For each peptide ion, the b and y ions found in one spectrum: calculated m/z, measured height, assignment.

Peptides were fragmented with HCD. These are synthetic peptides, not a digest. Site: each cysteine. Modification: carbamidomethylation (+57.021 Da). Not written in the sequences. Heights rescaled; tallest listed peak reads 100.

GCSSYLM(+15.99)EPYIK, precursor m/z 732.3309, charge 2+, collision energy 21
147.11 <49> y1
218.06 <79> b2
260.20 <11> y2
305.09 <24> b3
392.12 <10> b4
423.26 <4> y3
455.24 <2> y7²⁺
520.31 <73> y4
536.77 <9> y8²⁺
555.19 <17> b5
580.29 <3> y9²⁺
623.80 <34> y10²⁺
649.36 <43> y5
668.27 <18> b6
703.82 <11> y11²⁺
796.39 <74> y6
815.31 <14> b7
909.48 <100> y7
944.35 <24> b8
1041.40 <2> b9
1072.54 <49> y8
1159.57 <55> y9
1204.46 <5> b10
1246.60 <94> y10
1317.55 <30> b11

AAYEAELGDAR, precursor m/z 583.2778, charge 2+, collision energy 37
143.08 <9> b2
175.12 <11> y1
246.16 <100> y2
306.14 <11> b3
361.18 <4> y3
418.20 <18> y4
435.19 <4> b4
531.29 <27> y5
660.33 <22> y6
731.37 <54> y7
860.41 <27> y8
1023.47 <10> y9

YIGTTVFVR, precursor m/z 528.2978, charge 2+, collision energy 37
175.12 <10> y1
274.19 <2> y2
277.15 <6> b2
334.18 <1> b3
421.26 <6> y3
520.32 <6> y4
621.37 <9> y5
722.42 <6> y6
779.44 <100> y7
892.53 <9> y8

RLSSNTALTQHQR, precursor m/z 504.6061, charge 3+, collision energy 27
175.12 <10> y1
220.62 <7> y3²⁺
284.65 <5> y4²⁺
303.18 <15> y2
330.18 <27> b6²⁺
335.17 <24> y5²⁺
365.70 <15> b7²⁺
391.72 <27> y6²⁺
422.24 <10> b8²⁺
427.24 <5> y7²⁺
440.24 <36> y3
444.26 <3> b4
472.76 <17> b9²⁺
558.30 <22> b5
568.30 <34> y4
605.32 <10> b11²⁺
659.35 <37> b6
669.34 <100> y5
678.35 <7> y12²⁺
730.38 <64> b7
782.43 <59> y6
843.47 <32> b8
853.46 <12> y7
944.52 <7> b9
1072.57 <8> b10

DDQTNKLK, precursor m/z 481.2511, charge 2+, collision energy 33
147.11 <100> y1
231.06 <49> b2
260.20 <27> y2
359.12 <10> b3
366.22 <22> y6²⁺
388.29 <15> y3
423.74 <34> y7²⁺
460.17 <9> b4
502.33 <30> y4
603.38 <88> y5
731.44 <26> y6
815.39 <18> b7

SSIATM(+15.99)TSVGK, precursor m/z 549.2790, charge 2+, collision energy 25
147.11 <2> y1
175.07 <13> b2
204.13 <16> y2
288.16 <19> b3
303.20 <5> y3
359.19 <14> b4
370.19 <4> y7²⁺
390.23 <6> y4
405.70 <5> y8²⁺
460.24 <2> b5
462.25 <35> y9²⁺
491.28 <9> y5
505.76 <3> y10²⁺
607.28 <2> b6
638.32 <15> y6
739.37 <59> y7
810.40 <100> y8
923.49 <16> y9

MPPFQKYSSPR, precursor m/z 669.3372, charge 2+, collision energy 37
175.12 <11> y1
229.10 <8> b2
272.17 <8> y2
326.15 <8> b3
359.20 <6> y3
433.23 <2> y7²⁺
446.24 <12> y4
506.76 <7> y8²⁺
555.29 <31> y9²⁺
603.82 <69> y10²⁺
609.30 <30> y5
737.39 <24> y6
865.45 <22> y7
1012.52 <24> y8
1109.57 <100> y9
1206.63 <10> y10

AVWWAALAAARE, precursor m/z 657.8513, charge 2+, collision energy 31
171.11 <10> b2
304.16 <4> y2
357.19 <28> b3
375.20 <9> y3
446.24 <23> y4
517.27 <39> y5
543.27 <8> b4
572.80 <2> y10²⁺
614.31 <6> b5
630.36 <33> y6
685.35 <5> b6
701.39 <64> y7
772.43 <100> y8
798.43 <2> b7
958.51 <53> y9
1144.59 <14> y10

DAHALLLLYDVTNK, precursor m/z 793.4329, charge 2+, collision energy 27
147.11 <8> y1
261.16 <21> y2
324.13 <95> b3
362.20 <34> y3
395.17 <100> b4
461.27 <28> y4
508.25 <94> b5
563.30 <1> b10²⁺
576.30 <25> y5
621.34 <87> b6
663.36 <5> b12²⁺
700.40 <96> y12²⁺
734.42 <65> b7
735.92 <16> y13²⁺
739.36 <55> y6
847.50 <41> b8
852.45 <64> y7
965.53 <86> y8
1010.57 <15> b9
1078.61 <84> y9
1125.59 <23> b10
1191.70 <78> y10
1224.66 <13> b11
1262.74 <68> y11
1325.71 <6> b12
1439.75 <1> b13

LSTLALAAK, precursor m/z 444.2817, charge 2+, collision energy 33
147.11 <21> y1
201.12 <43> b2
218.15 <32> y2
289.19 <56> y3
293.70 <10> y6²⁺
302.17 <8> b3
344.22 <1> y7²⁺
402.27 <44> y4
473.31 <100> y5
486.29 <7> b5
586.39 <62> y6
687.44 <92> y7
774.47 <87> y8